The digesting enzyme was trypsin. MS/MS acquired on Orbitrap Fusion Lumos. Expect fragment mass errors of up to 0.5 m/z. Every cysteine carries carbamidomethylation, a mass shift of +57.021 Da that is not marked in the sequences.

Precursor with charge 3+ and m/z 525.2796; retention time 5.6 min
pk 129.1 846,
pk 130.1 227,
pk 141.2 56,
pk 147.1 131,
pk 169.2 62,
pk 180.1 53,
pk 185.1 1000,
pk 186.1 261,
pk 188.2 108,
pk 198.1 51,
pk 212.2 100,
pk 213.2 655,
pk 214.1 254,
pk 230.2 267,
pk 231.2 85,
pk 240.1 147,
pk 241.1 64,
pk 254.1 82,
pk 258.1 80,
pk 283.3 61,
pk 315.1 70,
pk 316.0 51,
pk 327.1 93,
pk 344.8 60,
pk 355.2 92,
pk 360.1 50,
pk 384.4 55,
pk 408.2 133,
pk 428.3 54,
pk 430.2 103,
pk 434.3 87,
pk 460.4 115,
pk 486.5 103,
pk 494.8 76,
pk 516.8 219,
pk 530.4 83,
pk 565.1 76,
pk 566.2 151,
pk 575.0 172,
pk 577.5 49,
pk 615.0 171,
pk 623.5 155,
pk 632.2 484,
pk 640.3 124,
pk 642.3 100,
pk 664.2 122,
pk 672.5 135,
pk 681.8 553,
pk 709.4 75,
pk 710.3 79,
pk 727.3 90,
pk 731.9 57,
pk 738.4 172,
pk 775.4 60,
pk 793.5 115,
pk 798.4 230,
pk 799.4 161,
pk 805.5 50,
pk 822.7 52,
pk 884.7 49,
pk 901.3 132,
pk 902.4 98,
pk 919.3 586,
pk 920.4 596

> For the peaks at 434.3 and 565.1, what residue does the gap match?
The spacing comes out at 130.8. That corresponds to methionine (M), residue mass 131.0.

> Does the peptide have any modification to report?
No, none to report.

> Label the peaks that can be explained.
147.1,y1+
434.3,y4+
565.1,y5+
283.3,y5++
919.3,y8+
460.4,y8++
575.0,y10++
632.2,y11++
681.8,y12++
738.4,y13++
213.2,b2+
129.1,y1-H2O+
258.1,y2-H2O+
360.1,y3-NH3+
672.5,y12-H2O++
408.2,b4-H2O+
185.1,a2+

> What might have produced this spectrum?
VLVNTKPQEMGTEK
Confidence: high

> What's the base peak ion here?
The peak at m/z 185.1 is assigned to a2+, which represents the first 2 residues (VL), charge 1+, minus CO.

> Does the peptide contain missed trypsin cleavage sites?
There are none.